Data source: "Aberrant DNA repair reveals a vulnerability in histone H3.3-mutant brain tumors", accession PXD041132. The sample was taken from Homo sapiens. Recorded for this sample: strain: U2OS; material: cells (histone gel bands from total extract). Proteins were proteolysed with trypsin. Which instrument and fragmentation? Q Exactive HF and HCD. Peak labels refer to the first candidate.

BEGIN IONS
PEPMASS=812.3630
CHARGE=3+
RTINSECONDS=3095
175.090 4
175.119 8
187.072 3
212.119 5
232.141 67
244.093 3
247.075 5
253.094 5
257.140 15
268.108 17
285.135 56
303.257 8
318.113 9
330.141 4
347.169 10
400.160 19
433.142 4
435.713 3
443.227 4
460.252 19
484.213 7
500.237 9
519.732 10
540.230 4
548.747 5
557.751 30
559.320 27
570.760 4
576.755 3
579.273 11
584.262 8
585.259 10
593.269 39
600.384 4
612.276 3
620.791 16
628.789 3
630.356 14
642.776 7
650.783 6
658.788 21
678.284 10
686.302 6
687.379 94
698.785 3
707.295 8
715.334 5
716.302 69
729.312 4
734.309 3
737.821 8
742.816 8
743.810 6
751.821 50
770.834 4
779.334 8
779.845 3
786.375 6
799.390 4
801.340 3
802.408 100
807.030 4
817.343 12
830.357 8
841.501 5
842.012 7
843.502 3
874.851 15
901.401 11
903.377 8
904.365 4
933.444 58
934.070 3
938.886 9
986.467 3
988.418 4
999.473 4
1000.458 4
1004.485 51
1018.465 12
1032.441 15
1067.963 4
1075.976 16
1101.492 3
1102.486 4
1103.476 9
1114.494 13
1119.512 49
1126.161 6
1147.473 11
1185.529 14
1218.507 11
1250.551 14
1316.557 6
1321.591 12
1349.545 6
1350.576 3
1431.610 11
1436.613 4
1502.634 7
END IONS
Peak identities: 175.12 [y1 +R], 232.14 [y2 +G], 347.17 [y3 +D], 460.25 [y4 +L], 559.32 [y5 +V], 630.36 [y6 +A], 687.38 [y7 +G], 802.41 [y8 +D], 933.44 [y9 +M], 1004.49 [y10 +A], 1119.51 [y11 +D], 1250.55 [y12 +M], 1321.59 [y13 +A], 1436.61 [y14 +D], 1018.47 [y19 2+], 1075.98 [y20 2+ +D], 285.14 [b2 +FH], 400.16 [b3 +D], 799.39 [b6 +KRD], 435.71 [b7 2+ +A], 999.47 [b8 +E], 500.24 [b8 2+], 1114.49 [b9 +D], 557.75 [b9 2+], 1185.53 [b10 +A], 593.27 [b10 2+], 658.79 [b11 2+ +M], 1431.61 [b12 +D], 716.30 [b12 2+], 1502.63 [b13 +A], 751.82 [b13 2+], 817.34 [b14 2+ +M], 874.85 [b15 2+ +D], 938.89 [b17 2+ +GA], 988.42 [b18 2+ +V], 330.14 [y3-NH3], 443.23 [y4-NH3], 986.47 [y10-H2O], 1101.49 [y11-H2O], 548.75 [b9-H2O 2+], 584.26 [b10-H2O 2+], 707.30 [b12-H2O 2+], 742.82 [b13-H2O 2+], 257.14 [a2], 187.07 [internal DA], 244.09 [internal DGA], 247.08 [internal MD], 253.09 [internal HD], 318.11 [internal DAM], 433.14 [internal DAMD]
Ranked matches:
- FHDKRDAEDAMDAMDGAVLDGR | high
Molecular formula: C99H155N31O37S2
Monoisotopic mass: 2434.0642 Da
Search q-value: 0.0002
Protein match: Serine/arginine-rich splicing factor 2 (SRSF2, Q01130)
Measured neutral mass: 2434.067 Da
Residues the ladder does not order: F1-H2, K4-D6